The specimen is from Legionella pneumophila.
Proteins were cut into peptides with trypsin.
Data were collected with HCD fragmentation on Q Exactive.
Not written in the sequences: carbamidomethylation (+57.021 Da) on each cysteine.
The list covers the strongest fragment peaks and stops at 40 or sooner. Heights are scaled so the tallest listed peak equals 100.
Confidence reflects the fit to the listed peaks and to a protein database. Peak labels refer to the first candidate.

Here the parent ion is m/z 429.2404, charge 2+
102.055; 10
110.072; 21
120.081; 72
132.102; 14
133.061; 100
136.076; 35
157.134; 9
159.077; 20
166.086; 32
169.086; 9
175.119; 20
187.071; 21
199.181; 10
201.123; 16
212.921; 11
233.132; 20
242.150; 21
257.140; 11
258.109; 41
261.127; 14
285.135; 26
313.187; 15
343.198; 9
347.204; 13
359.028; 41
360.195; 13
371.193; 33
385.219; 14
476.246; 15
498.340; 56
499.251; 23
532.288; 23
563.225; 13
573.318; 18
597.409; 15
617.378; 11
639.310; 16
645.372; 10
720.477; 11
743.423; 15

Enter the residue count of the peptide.
Length: 8 residues.

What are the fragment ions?
y1 +N	133.061
b2 +DA	187.071
b3 +A	258.109
b4 +I	371.193
b5 +Q	499.251
a2	159.077
a4	343.198
internal AIQ	313.187

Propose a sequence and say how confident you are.
- DAAIQIIN - probable, 95%

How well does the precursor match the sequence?
Calculated m/z: 429.2400; error: +0.9 ppm.